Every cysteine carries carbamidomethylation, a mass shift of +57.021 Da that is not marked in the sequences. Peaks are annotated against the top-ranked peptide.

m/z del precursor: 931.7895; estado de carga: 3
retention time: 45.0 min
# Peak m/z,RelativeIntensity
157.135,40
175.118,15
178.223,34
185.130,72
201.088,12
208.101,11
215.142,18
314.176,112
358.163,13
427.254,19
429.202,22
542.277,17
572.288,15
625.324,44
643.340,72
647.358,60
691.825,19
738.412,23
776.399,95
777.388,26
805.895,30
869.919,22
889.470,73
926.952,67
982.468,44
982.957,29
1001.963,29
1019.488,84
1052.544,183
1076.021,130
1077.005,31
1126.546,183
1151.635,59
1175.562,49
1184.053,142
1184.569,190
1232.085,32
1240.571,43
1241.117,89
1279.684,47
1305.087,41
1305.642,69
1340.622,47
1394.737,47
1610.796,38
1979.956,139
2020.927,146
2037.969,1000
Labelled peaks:
y1	175.12
y5	647.36
y6	776.40
y7	889.47
y8	1052.54
y9	1151.64
y10	1279.68
y13	1610.80
y13(2+)	805.90
y14(2+)	869.92
y15(2+)	926.95
y17	2037.97
y17(2+)	1019.49
y18(2+)	1076.02
y19(2+)	1126.55
y20(2+)	1184.05
y23(2+)	1340.62
b2	185.13
b3	314.18
b4	427.25
b5	542.28
b6	643.34
y16-NH3(2+)	982.47
y17-NH3	2020.93
y20-NH3(2+)	1175.56
y21-NH3(2+)	1232.09
b6-H2O	625.32
b7-H2O	738.41
a2	157.14
internal AE	201.09
internal TL	215.14
internal ELD	358.16
internal AELD	429.20
Best hit: IAELDTLGQNQTDDQVYIETENKR (almost certain, 99%)
Chemical formula: C117H189N33O46; Mass error: +0.1 ppm; Matched intensity: 79%; Cleavages seen: 17 of 23; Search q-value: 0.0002; Measured neutral mass: 2792.347 Da; Residues whose order the peaks leave open: G8-Q9, T12-D14, T20-K23

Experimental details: Sample source (organism): Drosophila melanogaster. Recorded for this sample: strain: S2 cells; material: nuclear extract; extract: immunoprecipitation eluate. Proteins were proteolysed with trypsin. Tandem mass spectra were obtained on Orbitrap Fusion Lumos.